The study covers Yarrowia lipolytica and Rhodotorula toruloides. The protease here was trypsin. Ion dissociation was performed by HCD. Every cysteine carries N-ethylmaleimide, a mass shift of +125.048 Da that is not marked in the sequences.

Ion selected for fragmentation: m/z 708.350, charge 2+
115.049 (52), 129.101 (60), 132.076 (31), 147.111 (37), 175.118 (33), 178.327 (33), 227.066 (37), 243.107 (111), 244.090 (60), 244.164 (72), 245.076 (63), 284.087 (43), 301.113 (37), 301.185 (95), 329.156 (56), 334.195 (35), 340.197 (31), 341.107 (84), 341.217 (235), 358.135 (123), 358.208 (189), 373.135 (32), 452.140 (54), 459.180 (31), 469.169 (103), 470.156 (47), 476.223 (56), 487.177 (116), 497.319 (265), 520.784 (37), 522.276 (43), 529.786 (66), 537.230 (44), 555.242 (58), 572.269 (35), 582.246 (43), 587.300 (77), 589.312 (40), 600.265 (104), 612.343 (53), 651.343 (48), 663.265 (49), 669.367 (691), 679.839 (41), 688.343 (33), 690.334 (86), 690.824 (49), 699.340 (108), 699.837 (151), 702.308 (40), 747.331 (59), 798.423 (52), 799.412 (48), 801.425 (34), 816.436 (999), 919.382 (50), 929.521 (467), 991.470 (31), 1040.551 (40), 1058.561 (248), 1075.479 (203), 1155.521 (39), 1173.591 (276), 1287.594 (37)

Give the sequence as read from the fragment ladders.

Neutral precursor mass: 1414.685 Da, from m/z 708.350 at charge 2+.

Reading the y ions from the C-terminus, with water plus a proton (19.018) as the start:
y1 147.111: +128.093 = K
y2 244.164: +97.053 = P
y3 341.217: +97.053 = P
y4 497.319: +156.102 = R
y5 612.343: +115.024 = D
y6 669.367: +57.024 = G
y7 816.436: +147.069 = F
y8 929.521: +113.085 = L/I
y9 1058.561: +129.040 = E
y10 1173.591: +115.030 = D
Interval from the last y ion to the full peptide (MH+): 242.10 = a gap that may be N + Q (this step gives no order)

Beginning at a proton (1.007), read the b ions from the N-terminus:
b? 115.049: +114.042 = perhaps N, or G + G
b? 243.107: +128.058 = Q
b? 358.135: +115.028 = D
b? 487.177: +129.042 = E
b? 600.265: +113.088 = L/I
b? 747.331: +147.066 = F
b? 919.382: +172.051 = a gap that may be D + G (this step gives no order)
b? 1075.479: +156.097 = R
Gap from the last b ion to MH+ - H2O: 322.20 = residues left unassigned

These singly charged ions give only part of the sequence: (114.042 Da)QDELFGDRPPK. I and L are not distinguished.

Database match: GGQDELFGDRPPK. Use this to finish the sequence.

The gap of 114.042 is GG, calculated 114.043.
The peptide's calculated mass is 1414.684 Da.

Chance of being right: 99%
Labelled peaks: 115.05 (b2), 129.10 (y1-H2O), 147.11 (y1), 227.07 (int. DE-H2O), 243.11 (b3), 244.09 (int. QD), 244.16 (y2), 245.08 (int. DE), 301.11 (int. GQD), 329.16 (int. GDR), 341.11 (b4-NH3), 341.22 (y3), 358.14 (b4), 373.14 (int. QDE), 459.18 (a5), 469.17 (b5-H2O), 470.16 (b5-NH3), 476.22 (int. FGDR), 487.18 (b5), 497.32 (y4), 520.78 (y9-H2O^2), 529.79 (y9^2), 572.27 (a6), 582.25 (b6-H2O), 587.30 (y10^2), 600.27 (b6), 612.34 (y5), 669.37 (y6), 679.84 (y12^2), 699.34 (prec-H2O^2), 699.84 (prec-NH3^2), 747.33 (b7), 798.42 (y7-H2O), 799.41 (y7-NH3), 816.44 (y7), 919.38 (b9), 929.52 (y8), 1040.55 (y9-H2O), 1058.56 (y9), 1075.48 (b10), 1155.52 (b11-NH3), 1173.59 (y10)